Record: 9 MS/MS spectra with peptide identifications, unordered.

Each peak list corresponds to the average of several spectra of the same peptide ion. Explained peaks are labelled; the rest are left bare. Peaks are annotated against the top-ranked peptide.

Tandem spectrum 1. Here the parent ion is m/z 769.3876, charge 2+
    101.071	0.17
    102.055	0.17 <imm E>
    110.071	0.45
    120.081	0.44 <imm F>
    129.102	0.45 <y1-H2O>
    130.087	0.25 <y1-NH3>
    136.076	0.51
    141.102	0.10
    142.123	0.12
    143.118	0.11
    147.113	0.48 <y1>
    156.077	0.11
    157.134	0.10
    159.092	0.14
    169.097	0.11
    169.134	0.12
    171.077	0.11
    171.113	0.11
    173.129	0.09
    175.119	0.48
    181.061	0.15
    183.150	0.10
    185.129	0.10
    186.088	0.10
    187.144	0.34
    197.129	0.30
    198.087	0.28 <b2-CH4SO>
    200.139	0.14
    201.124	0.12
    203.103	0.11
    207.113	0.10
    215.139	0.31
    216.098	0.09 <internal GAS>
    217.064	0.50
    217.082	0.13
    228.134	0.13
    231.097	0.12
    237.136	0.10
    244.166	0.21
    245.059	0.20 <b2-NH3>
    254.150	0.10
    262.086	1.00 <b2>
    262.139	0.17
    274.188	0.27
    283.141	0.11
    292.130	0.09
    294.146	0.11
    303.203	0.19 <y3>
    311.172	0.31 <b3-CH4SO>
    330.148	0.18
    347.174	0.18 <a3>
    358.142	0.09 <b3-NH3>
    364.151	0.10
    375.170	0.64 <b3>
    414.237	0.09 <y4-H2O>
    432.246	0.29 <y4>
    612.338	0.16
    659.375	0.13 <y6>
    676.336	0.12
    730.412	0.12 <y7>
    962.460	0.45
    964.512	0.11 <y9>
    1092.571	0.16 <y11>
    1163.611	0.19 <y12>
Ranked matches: {"M(+15.99)NIAGASFANIEGVK": 0.99}

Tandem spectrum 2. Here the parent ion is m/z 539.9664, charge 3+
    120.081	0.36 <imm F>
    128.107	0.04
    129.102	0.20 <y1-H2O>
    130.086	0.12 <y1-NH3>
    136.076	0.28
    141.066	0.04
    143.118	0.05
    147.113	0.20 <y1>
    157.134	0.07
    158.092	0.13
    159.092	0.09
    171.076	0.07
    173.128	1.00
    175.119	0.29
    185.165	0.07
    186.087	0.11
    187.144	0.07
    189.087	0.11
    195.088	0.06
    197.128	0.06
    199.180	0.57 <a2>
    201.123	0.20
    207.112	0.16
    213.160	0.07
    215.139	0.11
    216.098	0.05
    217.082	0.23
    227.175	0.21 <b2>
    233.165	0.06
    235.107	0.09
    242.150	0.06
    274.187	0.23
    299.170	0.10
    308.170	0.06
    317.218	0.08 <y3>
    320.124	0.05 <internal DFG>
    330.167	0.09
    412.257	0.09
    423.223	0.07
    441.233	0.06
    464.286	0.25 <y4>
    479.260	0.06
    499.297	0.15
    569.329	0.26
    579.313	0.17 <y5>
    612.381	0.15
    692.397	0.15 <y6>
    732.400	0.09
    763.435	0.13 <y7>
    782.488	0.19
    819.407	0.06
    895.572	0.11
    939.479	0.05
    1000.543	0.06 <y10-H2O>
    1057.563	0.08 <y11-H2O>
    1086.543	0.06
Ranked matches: {"LLTSQGPGTAIDFGLK": 0.90}

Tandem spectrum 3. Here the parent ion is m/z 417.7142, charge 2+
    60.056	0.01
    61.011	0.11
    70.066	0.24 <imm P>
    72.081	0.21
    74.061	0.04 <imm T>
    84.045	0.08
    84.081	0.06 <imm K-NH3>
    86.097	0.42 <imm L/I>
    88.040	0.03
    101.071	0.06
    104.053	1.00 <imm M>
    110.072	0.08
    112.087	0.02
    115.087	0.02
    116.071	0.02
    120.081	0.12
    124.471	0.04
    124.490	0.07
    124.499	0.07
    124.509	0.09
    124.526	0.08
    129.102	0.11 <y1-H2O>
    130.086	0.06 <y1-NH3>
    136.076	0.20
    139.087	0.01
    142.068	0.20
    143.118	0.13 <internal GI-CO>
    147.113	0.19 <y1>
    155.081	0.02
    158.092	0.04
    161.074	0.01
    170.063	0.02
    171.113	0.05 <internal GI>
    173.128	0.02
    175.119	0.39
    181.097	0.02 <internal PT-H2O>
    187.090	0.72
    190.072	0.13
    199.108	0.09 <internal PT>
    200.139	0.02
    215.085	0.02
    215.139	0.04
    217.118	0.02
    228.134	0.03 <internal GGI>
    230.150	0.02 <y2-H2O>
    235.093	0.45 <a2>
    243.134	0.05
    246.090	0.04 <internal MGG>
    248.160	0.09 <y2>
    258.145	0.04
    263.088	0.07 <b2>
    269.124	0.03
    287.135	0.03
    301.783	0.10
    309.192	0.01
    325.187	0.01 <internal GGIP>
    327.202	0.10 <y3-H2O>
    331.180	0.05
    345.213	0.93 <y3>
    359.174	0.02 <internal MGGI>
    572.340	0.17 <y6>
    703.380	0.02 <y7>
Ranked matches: {"MMGGIPTK": 0.99}

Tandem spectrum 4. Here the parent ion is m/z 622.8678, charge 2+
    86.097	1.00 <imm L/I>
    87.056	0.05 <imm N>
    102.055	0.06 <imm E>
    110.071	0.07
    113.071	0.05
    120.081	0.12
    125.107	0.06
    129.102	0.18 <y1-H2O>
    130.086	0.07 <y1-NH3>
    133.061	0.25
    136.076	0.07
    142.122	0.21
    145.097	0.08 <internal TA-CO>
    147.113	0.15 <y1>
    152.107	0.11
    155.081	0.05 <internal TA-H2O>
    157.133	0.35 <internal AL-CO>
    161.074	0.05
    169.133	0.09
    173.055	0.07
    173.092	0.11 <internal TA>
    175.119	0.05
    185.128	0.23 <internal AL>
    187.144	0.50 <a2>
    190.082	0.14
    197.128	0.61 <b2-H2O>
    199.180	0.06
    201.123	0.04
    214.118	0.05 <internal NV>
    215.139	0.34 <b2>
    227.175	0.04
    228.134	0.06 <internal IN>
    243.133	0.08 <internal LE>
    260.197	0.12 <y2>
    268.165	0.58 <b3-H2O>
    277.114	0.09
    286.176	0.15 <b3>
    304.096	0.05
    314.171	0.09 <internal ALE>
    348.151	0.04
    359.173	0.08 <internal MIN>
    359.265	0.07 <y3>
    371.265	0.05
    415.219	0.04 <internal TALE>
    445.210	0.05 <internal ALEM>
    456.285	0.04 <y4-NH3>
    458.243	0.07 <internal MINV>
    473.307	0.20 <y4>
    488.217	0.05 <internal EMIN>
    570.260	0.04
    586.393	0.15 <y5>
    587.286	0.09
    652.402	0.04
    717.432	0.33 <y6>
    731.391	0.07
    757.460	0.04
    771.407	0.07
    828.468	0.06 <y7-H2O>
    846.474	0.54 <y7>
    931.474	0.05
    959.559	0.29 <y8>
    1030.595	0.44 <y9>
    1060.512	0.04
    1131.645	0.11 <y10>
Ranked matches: {"LTALEMINVLK": 0.99}

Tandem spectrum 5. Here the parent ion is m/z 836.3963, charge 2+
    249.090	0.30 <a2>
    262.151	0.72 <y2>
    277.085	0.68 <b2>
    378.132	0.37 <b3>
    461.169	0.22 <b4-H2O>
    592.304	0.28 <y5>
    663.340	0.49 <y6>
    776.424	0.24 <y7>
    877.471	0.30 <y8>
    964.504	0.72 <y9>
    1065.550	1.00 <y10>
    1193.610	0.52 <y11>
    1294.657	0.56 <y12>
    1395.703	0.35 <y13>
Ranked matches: {"M(+15.99)ETTQTSTIASKDSR": 0.99}

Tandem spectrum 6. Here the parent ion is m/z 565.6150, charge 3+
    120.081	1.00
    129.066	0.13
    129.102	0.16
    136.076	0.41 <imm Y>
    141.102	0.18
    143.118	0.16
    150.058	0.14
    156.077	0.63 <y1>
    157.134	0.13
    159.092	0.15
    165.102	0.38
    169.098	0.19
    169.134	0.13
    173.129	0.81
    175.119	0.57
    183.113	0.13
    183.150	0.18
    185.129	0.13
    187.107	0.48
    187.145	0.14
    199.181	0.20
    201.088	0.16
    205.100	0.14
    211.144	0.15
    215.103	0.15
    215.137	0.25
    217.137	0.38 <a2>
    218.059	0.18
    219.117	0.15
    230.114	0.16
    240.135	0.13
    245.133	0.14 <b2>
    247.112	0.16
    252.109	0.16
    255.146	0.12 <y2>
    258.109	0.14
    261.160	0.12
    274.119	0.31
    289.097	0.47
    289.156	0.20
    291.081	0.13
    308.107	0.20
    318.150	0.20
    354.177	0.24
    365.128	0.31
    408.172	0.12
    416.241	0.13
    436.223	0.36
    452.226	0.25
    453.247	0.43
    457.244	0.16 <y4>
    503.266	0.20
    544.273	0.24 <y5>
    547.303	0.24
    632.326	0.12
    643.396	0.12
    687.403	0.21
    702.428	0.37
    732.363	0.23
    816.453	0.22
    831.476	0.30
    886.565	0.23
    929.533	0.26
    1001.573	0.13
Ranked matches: {"MIYSTLAEELSTTVH": 0.90}

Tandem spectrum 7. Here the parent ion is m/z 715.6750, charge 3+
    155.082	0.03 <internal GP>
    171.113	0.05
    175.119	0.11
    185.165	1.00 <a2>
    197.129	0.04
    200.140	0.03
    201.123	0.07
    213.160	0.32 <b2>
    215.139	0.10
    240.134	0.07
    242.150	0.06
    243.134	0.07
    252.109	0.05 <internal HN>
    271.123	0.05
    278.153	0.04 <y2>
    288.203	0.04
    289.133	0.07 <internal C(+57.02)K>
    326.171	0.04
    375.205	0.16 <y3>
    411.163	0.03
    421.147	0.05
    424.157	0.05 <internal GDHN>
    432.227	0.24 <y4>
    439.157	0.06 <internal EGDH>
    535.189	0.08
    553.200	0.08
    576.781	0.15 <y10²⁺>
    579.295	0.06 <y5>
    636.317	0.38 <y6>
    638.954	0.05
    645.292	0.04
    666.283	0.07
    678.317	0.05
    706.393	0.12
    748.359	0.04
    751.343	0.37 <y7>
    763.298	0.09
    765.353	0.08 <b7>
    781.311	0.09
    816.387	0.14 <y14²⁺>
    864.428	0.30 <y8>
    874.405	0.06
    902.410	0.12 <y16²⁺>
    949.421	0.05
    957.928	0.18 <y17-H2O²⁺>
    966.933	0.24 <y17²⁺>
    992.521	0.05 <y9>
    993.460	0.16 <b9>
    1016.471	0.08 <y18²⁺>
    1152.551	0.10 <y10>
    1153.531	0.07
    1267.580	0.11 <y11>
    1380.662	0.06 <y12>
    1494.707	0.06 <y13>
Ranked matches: {"LVEGDHNIDC(+57.02)KIDGFGPMK": 0.99}

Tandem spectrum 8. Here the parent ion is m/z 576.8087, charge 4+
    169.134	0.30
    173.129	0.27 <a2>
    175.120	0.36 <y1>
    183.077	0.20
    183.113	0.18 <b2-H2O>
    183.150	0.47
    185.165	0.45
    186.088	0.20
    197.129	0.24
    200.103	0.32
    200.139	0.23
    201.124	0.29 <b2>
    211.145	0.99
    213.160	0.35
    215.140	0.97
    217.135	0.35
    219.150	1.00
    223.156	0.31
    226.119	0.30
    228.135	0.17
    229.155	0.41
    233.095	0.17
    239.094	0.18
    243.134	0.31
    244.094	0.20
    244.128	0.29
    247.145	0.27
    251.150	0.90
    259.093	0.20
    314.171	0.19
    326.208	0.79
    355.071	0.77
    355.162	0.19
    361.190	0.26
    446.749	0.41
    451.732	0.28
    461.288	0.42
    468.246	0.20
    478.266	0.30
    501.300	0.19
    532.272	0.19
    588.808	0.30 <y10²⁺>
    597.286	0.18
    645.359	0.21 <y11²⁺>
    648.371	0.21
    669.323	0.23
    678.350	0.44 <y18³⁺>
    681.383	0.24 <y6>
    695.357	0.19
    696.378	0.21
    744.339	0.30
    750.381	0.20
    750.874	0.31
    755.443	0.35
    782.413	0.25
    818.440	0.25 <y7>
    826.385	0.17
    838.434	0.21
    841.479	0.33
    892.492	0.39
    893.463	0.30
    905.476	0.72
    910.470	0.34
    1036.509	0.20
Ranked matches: {"LSALTEASEIIVMQHGHIAQR": 0.90}

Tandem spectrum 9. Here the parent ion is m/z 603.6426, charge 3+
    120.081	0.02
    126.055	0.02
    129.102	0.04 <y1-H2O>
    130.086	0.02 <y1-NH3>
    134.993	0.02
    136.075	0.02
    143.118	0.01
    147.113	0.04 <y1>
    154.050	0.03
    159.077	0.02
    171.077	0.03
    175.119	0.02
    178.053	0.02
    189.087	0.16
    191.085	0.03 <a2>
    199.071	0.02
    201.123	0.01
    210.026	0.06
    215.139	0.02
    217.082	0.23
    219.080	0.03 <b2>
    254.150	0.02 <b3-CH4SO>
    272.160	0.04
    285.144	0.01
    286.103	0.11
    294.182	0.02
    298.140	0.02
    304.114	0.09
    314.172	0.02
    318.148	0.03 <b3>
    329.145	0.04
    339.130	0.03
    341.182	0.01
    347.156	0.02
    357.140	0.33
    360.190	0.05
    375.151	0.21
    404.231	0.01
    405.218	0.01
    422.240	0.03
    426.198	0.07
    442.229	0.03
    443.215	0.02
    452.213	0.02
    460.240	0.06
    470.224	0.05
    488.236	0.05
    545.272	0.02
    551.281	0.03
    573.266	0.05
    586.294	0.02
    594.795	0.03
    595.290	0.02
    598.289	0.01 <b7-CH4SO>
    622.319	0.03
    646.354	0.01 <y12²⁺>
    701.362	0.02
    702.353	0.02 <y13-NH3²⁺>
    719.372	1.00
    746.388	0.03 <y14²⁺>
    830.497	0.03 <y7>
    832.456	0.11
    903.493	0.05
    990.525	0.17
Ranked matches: {"M(+15.99)AVAESGM(+15.99)GIVEDKVIK": 0.90}

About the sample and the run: The material is from Escherichia coli. The fragments were produced by HCD.